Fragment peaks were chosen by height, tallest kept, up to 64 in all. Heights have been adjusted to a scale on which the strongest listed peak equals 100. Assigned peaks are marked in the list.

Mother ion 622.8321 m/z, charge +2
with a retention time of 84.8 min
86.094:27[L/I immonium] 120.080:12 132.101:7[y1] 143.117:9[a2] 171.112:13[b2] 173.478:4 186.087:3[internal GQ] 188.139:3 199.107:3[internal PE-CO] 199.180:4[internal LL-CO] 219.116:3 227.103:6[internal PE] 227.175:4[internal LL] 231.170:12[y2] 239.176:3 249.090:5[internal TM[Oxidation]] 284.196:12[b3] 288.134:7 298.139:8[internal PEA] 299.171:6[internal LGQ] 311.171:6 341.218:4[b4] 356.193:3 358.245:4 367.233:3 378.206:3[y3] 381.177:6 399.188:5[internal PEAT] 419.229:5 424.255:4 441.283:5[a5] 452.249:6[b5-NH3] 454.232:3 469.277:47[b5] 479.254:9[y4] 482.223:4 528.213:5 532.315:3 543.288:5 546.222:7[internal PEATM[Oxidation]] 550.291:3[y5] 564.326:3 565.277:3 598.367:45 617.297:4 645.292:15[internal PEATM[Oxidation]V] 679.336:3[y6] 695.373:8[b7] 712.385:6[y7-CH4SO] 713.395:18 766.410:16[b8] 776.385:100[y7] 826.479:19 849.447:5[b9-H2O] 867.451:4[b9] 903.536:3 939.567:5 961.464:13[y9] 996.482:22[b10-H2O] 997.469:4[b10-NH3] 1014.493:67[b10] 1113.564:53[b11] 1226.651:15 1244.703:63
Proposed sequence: GLLGQPEATM[Oxidation]VL
ID confidence: high, 99%
Modified residues: oxidation on M10; Molecular formula: C54H93N13O18S; Mass error: +1.1 ppm; From protein: Protein SON (SON, P18583); Residues: 535-546; Species: Homo sapiens

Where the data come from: Derived from Homo sapiens. Conditions of this sample: run type: fraction series; strain: SK-N-MC expressing HLA-A*02:01; material: cells; health: Ewing sarcoma; treatment: untreated; extract: HLA class I peptides (bb7.2 immunoprecipitation); fraction: 1. The workflow contained no protease digestion step. Data acquired on Orbitrap Fusion.